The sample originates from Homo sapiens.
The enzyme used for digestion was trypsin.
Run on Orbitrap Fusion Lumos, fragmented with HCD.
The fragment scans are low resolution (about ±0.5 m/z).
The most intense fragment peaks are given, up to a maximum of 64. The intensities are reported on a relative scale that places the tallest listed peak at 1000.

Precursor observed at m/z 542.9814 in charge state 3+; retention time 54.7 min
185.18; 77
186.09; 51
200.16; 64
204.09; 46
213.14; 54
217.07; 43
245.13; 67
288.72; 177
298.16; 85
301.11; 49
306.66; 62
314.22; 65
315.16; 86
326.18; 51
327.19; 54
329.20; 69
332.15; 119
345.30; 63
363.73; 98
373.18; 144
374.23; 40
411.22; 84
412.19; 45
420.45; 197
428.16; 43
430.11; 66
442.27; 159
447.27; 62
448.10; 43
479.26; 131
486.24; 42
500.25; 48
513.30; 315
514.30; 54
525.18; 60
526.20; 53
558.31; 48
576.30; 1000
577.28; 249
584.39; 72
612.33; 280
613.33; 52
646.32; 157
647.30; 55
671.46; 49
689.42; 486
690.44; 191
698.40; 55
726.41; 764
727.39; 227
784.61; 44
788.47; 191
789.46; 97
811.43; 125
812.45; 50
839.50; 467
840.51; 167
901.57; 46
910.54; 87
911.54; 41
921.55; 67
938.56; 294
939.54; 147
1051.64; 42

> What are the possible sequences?
- RVGEAVNLVIPFQGK: 0.99

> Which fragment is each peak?
m/z 204.09: y2
m/z 332.15: y3
m/z 479.26: y4
m/z 576.30: y5
m/z 288.72: y5++
m/z 689.42: y6
m/z 345.30: y6++
m/z 788.47: y7
m/z 901.57: y8
m/z 442.27: b4
m/z 513.30: b5
m/z 612.33: b6
m/z 306.66: b6++
m/z 726.41: b7
m/z 363.73: b7++
m/z 839.50: b8
m/z 420.45: b8++
m/z 938.56: b9
m/z 1051.64: b10
m/z 314.22: y3-H2O
m/z 315.16: y3-NH3
m/z 671.46: y6-H2O
m/z 411.22: b8-H2O++
m/z 921.55: b9-NH3
m/z 514.30: b5 isotope
m/z 577.28: y5 isotope
m/z 613.33: b6 isotope
m/z 690.44: y6 isotope
m/z 727.39: b7 isotope
m/z 789.46: y7 isotope
m/z 840.51: b8 isotope
m/z 939.54: b9 isotope